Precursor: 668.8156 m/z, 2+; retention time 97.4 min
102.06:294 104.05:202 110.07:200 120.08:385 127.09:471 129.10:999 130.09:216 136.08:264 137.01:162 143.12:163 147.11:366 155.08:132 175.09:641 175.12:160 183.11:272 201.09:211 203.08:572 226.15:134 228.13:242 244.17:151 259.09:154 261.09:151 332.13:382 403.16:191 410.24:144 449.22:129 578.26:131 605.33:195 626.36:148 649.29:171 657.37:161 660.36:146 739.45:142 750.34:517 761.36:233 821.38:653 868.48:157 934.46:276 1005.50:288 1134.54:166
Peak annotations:
147.11,y1
449.22,y4
578.26,y5
649.29,y6
750.34,y7
821.38,y8
934.46,y9
1005.50,y10
1134.54,y11
203.08,b2
332.13,b3
403.16,b4
129.10,y1-H2O
130.09,y1-NH3
175.09,a2
201.09,int(EA)
261.09,int(ME)
102.06,imm. E
104.05,imm. M
Top candidate: AMEALATAEQACK [secure, 99%]
Mods: none; Formula: C54H93N15O20S2; Monoisotopic mass: 1335.6163 Da; Error: +0.3 ppm; Cleavages seen: 9 of 12; Source protein: Ribosome-binding protein 1 (RRBP1, F6TEB4); Position in protein: 1057-1069; Organism: Macaca mulatta; Observed mass: 1335.617 Da

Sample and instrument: The study covers Macaca mulatta and Rattus norvegicus. Conditions of this sample: material: dorsolateral prefrontal cortex; time: 25.3 years of age; age group: aged; extract: heat-stable fraction, total lysate (unenriched). Proteolysis: trypsin. The mass spectrometer was Q Exactive.